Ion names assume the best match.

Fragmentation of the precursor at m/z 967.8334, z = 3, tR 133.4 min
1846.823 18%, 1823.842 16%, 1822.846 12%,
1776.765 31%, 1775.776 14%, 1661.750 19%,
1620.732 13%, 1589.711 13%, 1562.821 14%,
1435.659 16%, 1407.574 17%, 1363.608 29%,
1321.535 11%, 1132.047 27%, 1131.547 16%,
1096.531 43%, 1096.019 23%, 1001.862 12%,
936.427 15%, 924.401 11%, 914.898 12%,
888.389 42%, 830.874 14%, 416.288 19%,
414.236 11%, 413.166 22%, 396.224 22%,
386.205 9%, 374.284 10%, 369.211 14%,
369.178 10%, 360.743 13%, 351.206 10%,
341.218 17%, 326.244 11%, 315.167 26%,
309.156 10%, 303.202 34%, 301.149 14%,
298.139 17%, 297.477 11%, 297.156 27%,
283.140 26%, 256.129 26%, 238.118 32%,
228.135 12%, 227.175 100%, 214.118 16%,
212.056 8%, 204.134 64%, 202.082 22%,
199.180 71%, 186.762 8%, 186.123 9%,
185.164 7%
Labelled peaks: 186.123 y2-H2O | 199.180 a2 | 204.134 y2 | 227.175 b2 | 238.118 int. PGT-H2O | 256.129 int. PGT | 283.140 int. VNS-H2O | 297.156 int. NSI-H2O | 298.139 int. PEA | 301.149 int. VNS | 303.202 y3 | 315.167 int. NSI | 326.244 b3 | 369.211 int. SIAP | 386.205 int. NSIA | 413.166 int. PEAD | 414.236 int. LVNS | 416.288 y4 | 1096.019 y21(2+) | 1131.547 y22(2+) | 1132.047 y22(2+)+i | 1822.846 y17 | 1823.842 y17+i
Suggested sequence: ILVNSIAPGTISAYSGRDEEPEADLVGK
Confidence in the match: 90%
Formula: C126H205N33O45
Theoretical neutral mass: 2900.4767 Da
Precursor error: +0.6 ppm
Cleavages seen: 8 of 27
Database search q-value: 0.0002
Source protein: 3-oxoacyl-(Acyl-carrier-protein) reductase, putative (CT1766, Q8KBM0)
Protein's organism: Chlorobaculum tepidum
Precursor neutral mass: 2900.478 Da
Residues the ladder does not order: N4-I6, P8-I11, S12-D24, G27-K28

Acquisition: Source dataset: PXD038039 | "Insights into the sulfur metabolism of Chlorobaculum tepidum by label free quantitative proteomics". The sample material stems from Chlorobaculum tepidum TLS. Label-free proteomics of the green sulfur bacterium Chlorobaculum tepidum at different metabolic states: sulfur production (10 h), start (20 h) and end (40 h) of sulfur consumption after incubation. Whole cell lysates and purified extracellular sulfur globules were analysed. Recorded for this sample: material: whole cell lysate; time: 40 hours post incubation. Peptides were generated by digestion with trypsin. Method used for fragmentation: HCD.